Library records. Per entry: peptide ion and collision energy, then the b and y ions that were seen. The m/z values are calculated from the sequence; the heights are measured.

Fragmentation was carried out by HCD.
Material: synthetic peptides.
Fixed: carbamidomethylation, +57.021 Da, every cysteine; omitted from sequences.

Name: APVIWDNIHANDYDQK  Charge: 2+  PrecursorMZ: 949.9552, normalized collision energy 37
-----
147.1128: 11 [y1]
169.0972: 99 [b2]
268.1656: 100 [b3]
275.1714: 22 [y2]
381.2496: 20 [b4]
390.1983: 12 [y3]
495.7174: 2 [y8^2+]
552.2595: 1 [y9^2+]
553.2617: 14 [y4]
567.3289: 5 [b5]
666.7944: 2 [y11^2+]
668.2886: 7 [y5]
682.3559: 4 [b6]
759.8340: 1 [y12^2+]
782.3315: 15 [y6]
796.3988: 4 [b7]
853.3687: 25 [y7]
909.4828: 2 [b8]
990.4276: 30 [y8]
1046.5417: 4 [b9]
1103.5116: 5 [y9]
1217.5546: 6 [y10]
1332.5815: 8 [y11]
1346.6488: 1 [b12]
1518.6608: 9 [y12]
1631.7449: 2 [y13]
-----

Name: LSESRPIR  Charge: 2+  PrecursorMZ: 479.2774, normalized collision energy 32
-----
175.1190: 49 [y1]
201.1234: 14 [b2]
271.1821: 2 [y4^2+]
314.6981: 100 [y5^2+]
379.2194: 6 [y6^2+]
385.2558: 30 [y3]
417.1980: 1 [b4]
422.7354: 18 [y7^2+]
573.2991: 14 [b5]
628.3889: 1 [y5]
670.3519: 3 [b6]
757.4315: 2 [y6]
783.4359: 21 [b7]
844.4636: 4 [y7]
-----

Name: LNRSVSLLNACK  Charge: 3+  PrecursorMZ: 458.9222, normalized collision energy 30
-----
147.1128: 9 [y1]
228.1343: 8 [b2]
236.1373: 2 [b4^2+]
303.1574: 5 [y5^2+]
307.1435: 44 [y2]
329.1876: 5 [b6^2+]
378.1806: 33 [y3]
384.2354: 7 [b3]
385.7296: 2 [b7^2+]
471.2674: 15 [b4]
492.2235: 100 [y4]
499.2931: 2 [b9^2+]
570.3358: 19 [b5]
574.3162: 4 [y10^2+]
605.3076: 74 [y5]
631.3377: 20 [y11^2+]
657.3679: 65 [b6]
718.3916: 14 [y6]
770.4519: 67 [b7]
805.4236: 16 [y7]
883.5359: 4 [b8]
-----

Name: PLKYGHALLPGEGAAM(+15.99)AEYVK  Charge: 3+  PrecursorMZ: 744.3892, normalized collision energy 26
-----
147.1128: 4 [y1]
211.1441: 8 [b2]
246.1812: 3 [y2]
339.2391: 2 [b3]
384.2136: 5 [b7^2+]
409.2445: 4 [y3]
414.2020: 2 [y7^2+]
440.7556: 34 [b8^2+]
478.2313: 1 [y9^2+]
497.2976: 65 [b9^2+]
538.2871: 2 [y4]
545.8240: 5 [b10^2+]
574.3348: 3 [b11^2+]
609.3243: 5 [y5]
619.7897: 100 [y12^2+]
638.8561: 10 [b12^2+]
667.3668: 5 [b13^2+]
676.3317: 11 [y13^2+]
696.3828: 3 [b6]
702.8853: 7 [b14^2+]
738.4039: 7 [b15^2+]
756.3597: 5 [y6]
767.4199: 3 [b7]
811.9216: 2 [b16^2+]
827.3968: 10 [y7]
847.4402: 1 [b17^2+]
880.5040: 12 [b8]
898.4339: 4 [y8]
911.9614: 2 [b18^2+]
946.9642: 2 [y18^2+]
955.4553: 14 [y9]
993.5880: 45 [b9]
1011.0117: 5 [y19^2+]
1067.5537: 2 [y20^2+]
1084.4979: 3 [y10]
1141.5194: 8 [y11]
1238.5721: 39 [y12]
1276.7048: 1 [b12]
1351.6562: 2 [y13]
-----

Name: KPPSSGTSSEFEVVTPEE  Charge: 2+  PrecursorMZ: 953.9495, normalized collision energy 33
-----
148.0604: 2 [y1]
226.1550: 3 [b2]
277.1030: 9 [y2]
374.1558: 100 [y3]
410.2398: 1 [b4]
475.2035: 26 [y4]
497.2718: 1 [b5]
553.2617: 2 [b11^2+]
617.7830: 4 [b12^2+]
655.3409: 2 [b7]
667.3171: 1 [b13^2+]
742.3730: 2 [b8]
829.4050: 2 [b9]
958.4476: 11 [b10]
1078.4939: 2 [y9]
1105.5160: 8 [b11]
1234.5586: 20 [b12]
1333.6271: 15 [b13]
1432.6954: 11 [b14]
1533.7432: 9 [b15]
-----

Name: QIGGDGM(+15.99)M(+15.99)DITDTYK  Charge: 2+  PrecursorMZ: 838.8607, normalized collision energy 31
-----
147.1128: 39 [y1]
242.1499: 29 [b2]
299.1714: 8 [b3]
310.1761: 47 [y2]
356.1928: 3 [b4]
411.2238: 54 [y3]
471.2198: 2 [b5]
501.7260: 4 [y8^2+]
526.2507: 46 [y4]
528.2413: 3 [b6]
575.2438: 8 [y9^2+]
603.7545: 7 [y10^2+]
627.2985: 100 [y5]
661.2679: 3 [y11^2+]
675.2767: 4 [b7]
689.7787: 2 [y12^2+]
718.2894: 12 [y13^2+]
740.3825: 40 [y6]
774.8315: 4 [y14^2+]
855.4094: 39 [y7]
937.3390: 1 [b9]
1002.4448: 35 [y8]
1050.4231: 1 [b10]
1149.4802: 7 [y9]
1206.5017: 19 [y10]
1321.5287: 4 [y11]
1378.5502: 7 [y12]
1435.5715: 29 [y13]
-----

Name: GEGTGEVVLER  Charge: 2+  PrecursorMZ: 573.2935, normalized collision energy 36
-----
175.1190: 34 [y1]
187.0713: 59 [b2]
244.0928: 16 [b3]
304.1616: 16 [y2]
345.1405: 8 [b4]
417.2456: 41 [y3]
516.3140: 70 [y4]
615.3824: 71 [y5]
744.4250: 27 [y6]
801.4465: 100 [y7]
902.4942: 16 [y8]
959.5156: 62 [y9]
-----

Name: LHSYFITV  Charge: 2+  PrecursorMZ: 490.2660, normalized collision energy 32
-----
110.0706: 19 [H immonium]
118.0863: 51 [y1]
219.1339: 100 [y2]
251.1503: 43 [b2]
338.1823: 16 [b3]
431.7265: 3 [b7^2+]
501.2456: 16 [b4]
648.3140: 75 [b5]
761.3981: 33 [b6]
-----

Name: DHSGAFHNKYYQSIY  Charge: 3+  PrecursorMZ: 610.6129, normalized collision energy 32
-----
182.0812: 71 [y1]
253.0931: 100 [b2]
295.1652: 12 [y2]
340.1252: 15 [b3]
376.6592: 6 [b7^2+]
397.1466: 3 [b4]
433.6806: 6 [b8^2+]
468.1837: 13 [b5]
497.7281: 7 [b9^2+]
510.2558: 2 [y4]
579.2598: 13 [b10^2+]
615.2521: 13 [b6]
660.7914: 9 [b11^2+]
673.3192: 2 [y5]
717.3461: 1 [y11^2+]
724.8207: 6 [b12^2+]
752.3110: 7 [b7]
768.3367: 15 [b13^2+]
824.8788: 1 [b14^2+]
866.3540: 5 [b8]
994.4490: 2 [b9]
-----

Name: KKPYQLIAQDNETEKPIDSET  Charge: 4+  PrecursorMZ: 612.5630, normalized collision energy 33
-----
120.0655: 84 [y1]
129.1022: 100 [b2^2+]
249.1081: 4 [y2]
257.1972: 13 [b2]
259.1603: 1 [b4^2+]
323.1896: 3 [b5^2+]
379.7316: 18 [b6^2+]
436.2737: 12 [b7^2+]
471.7922: 5 [b8^2+]
517.3133: 3 [b4]
535.8215: 5 [b9^2+]
593.3350: 8 [b10^2+]
645.3719: 9 [b5]
650.3564: 5 [b11^2+]
661.3039: 3 [y6]
714.8777: 4 [b12^2+]
758.4559: 17 [b6]
765.4016: 2 [b13^2+]
829.9229: 3 [b14^2+]
871.5400: 7 [b7]
893.9703: 1 [b15^2+]
918.4415: 1 [y8]
942.5771: 3 [b8]
1019.4891: 2 [y9]
1070.6357: 1 [b9]
-----

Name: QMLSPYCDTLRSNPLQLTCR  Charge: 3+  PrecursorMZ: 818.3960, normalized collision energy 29
-----
175.1190: 3 [y1]
260.1064: 13 [b2]
373.1904: 11 [b3]
436.1973: 2 [y3]
444.2420: 2 [y7^2+]
460.2224: 3 [b4]
549.2814: 2 [y4]
622.8300: 2 [y10^2+]
677.3399: 7 [y5]
679.3721: 2 [y11^2+]
683.3181: 2 [b11^2+]
729.8959: 13 [y12^2+]
787.4094: 6 [y13^2+]
867.4247: 16 [y14^2+]
887.4767: 8 [y7]
948.9564: 12 [y15^2+]
997.4828: 100 [y16^2+]
1040.9988: 60 [y17^2+]
1088.5518: 5 [y9]
1097.5408: 50 [y18^2+]
1163.0610: 7 [y19^2+]
-----

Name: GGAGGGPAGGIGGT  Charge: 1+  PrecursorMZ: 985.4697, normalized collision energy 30
-----
300.1302: 11 [b5]
357.1517: 18 [b6]
454.2045: 20 [b7]
461.2354: 12 [y6]
525.2416: 52 [b8]
532.2725: 7 [y7]
582.2631: 38 [b9]
629.3253: 100 [y8]
639.2845: 57 [b10]
686.3468: 46 [y9]
743.3682: 14 [y10]
752.3686: 68 [b11]
800.3897: 18 [y11]
809.3900: 29 [b12]
866.4115: 19 [b13]
-----